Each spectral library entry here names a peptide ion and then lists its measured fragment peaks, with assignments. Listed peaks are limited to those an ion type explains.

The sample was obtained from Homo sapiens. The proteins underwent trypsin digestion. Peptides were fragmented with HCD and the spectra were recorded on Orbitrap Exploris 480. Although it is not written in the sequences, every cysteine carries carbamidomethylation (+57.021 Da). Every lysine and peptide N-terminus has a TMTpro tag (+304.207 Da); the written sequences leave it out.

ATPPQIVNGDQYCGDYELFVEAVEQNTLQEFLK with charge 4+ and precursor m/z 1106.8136
101.071/9 [Q immonium]
120.080/21 [F immonium]
136.075/8 [Y immonium]
229.118/7 [int VE]
258.108/10 [int EQ]
293.113/9 [int YE]
300.155/8 [int VEA]
305.214/7 [cleaved tag]
323.171/24 [int PPQ]
333.086/9 [int CGD]
376.251/28 [b(1)]
415.157/7 [int NGDQ]
436.255/10 [int PPQI]
447.223/9 [int FVEA]
451.319/66 [y(1)]
459.289/10 [b(2)-H2O]
477.298/100 [b(2)]
496.150/8 [int YCGD]
535.323/9 [int PPQIV]
564.403/47 [y(2)]
711.471/47 [y(3)]
799.461/73 [b(5)]
840.513/36 [y(4)]
884.550/9 [a(6)]
912.545/48 [b(6)]
968.572/25 [y(5)]
1011.613/29 [b(7)]
1081.657/15 [y(6)]
1125.656/13 [b(8)]
1296.746/9 [y(8)]
1424.803/10 [y(9)]
1425.763/7 [b(11)]
1553.847/15 [y(10)]
Estimated confidence: high, 99%

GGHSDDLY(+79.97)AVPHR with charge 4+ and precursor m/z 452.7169
110.071/21 [H immonium]
156.592/3 [y(2)++]
158.092/3 [y(1)-NH3]
175.118/24 [y(1)]
205.118/27 [y(3)++]
216.041/28 [Y(ph) immonium]
235.118/7 [int PH]
278.660/8 [b(3)++]
295.150/5 [y(2)-NH3]
312.176/19 [y(2)]
318.092/3 [int SDD]
322.177/4 [b(4)++]
379.689/11 [b(5)++]
392.202/6 [y(3)-NH3]
409.229/65 [y(3)]
419.255/8 [b(2)]
428.197/17 [b(6)-H2O++]
437.203/100 [b(6)++]
484.739/5 [b(7)-H2O++]
493.744/34 [b(7)++]
508.297/3 [y(4)]
556.312/4 [b(3)]
579.333/6 [y(5)]
606.253/8 [b(8)-H2O++]
615.258/35 [b(8)++]
650.777/5 [b(9)++]
822.361/3 [y(6)]
873.398/3 [b(6)]
Estimated confidence: high, 99%

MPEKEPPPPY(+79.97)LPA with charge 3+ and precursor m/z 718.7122
102.055/3 [E immonium]
136.076/3 [Y immonium]
187.108/100 [y(2)]
195.113/5 [int PP]
216.042/6 [Y(ph) immonium]
300.192/5 [y(3)]
305.215/6 [cleaved tag]
313.095/2 [int PY(+79.97)-CO]
341.090/8 [int PY(+79.97)]
408.260/3 [a(1)]
436.255/23 [b(1)]
438.143/17 [int PPY(+79.97)]
454.174/4 [int PY(+79.97)L]
535.196/10 [int PPPY(+79.97)]
547.830/9 [b(4)++]
551.226/8 [int PPY(+79.97)L]
603.346/7 [b(5)-H2O++]
612.351/44 [b(5)++]
632.248/11 [int PPPPY(+79.97)]
648.279/8 [int PPPY(+79.97)L]
659.405/2 [int PEK]
660.877/26 [b(6)++]
661.379/28 [b(6)++ iso1]
662.350/4 [b(3)]
709.403/7 [b(7)++]
737.327/6 [y(6)]
745.332/7 [int PPPPY(+79.97)L]
788.446/7 [int PEKE]
885.500/5 [int PEKEP]
931.431/3 [y(8)]
1223.695/9 [b(5)]
1320.749/3 [b(6)]
Estimated confidence: high, 99%